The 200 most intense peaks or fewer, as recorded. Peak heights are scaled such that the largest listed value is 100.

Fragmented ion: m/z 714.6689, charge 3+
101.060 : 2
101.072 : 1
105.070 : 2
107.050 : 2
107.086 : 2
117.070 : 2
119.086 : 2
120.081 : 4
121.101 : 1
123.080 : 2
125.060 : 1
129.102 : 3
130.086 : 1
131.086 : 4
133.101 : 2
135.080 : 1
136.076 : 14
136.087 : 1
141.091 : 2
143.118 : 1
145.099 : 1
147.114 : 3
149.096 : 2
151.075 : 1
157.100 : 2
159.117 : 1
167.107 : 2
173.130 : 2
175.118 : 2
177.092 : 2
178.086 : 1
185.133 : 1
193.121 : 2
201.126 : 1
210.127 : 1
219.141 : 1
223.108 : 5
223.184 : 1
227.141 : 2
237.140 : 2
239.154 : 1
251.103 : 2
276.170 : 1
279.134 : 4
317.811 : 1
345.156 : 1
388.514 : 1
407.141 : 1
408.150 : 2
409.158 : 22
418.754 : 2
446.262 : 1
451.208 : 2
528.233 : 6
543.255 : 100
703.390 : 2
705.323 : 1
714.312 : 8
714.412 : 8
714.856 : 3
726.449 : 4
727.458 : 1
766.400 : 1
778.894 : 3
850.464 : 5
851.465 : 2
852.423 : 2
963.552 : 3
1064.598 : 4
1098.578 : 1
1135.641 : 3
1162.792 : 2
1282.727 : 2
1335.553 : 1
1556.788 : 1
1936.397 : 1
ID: YSSTM[Oxidation]NC[Carbamidomethyl]FATIFKEEGLK
Probability: 99%
PTMs: oxidation on M5 and carbamidomethylation on C7 | Matched intensity: 20% | Backbone bonds with an ion: 11 of 17 | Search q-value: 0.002 | Protein: Tricarboxylate transport protein (CTP1, P38152) | Location: 250-267 | Organism: Saccharomyces cerevisiae
Fragment matches: F immonium (120.081); y1-18 (129.102); y1-17 (130.086); Y immonium (136.076); y1 (147.114); a2 (223.108); b2 (251.103); y4 (446.262); y6 (703.390); y13^2 (778.894); y7 (850.464); y7 iso1 (851.465); y14^2 (852.423); y8 (963.552); y9 (1064.598); y10 (1135.641); y11 (1282.727); y13 (1556.788)

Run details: Organism(s): Saccharomyces cerevisiae. The sample: material: mitochondria. The sample was digested using trypsin. Instrument: Orbitrap Exploris 480.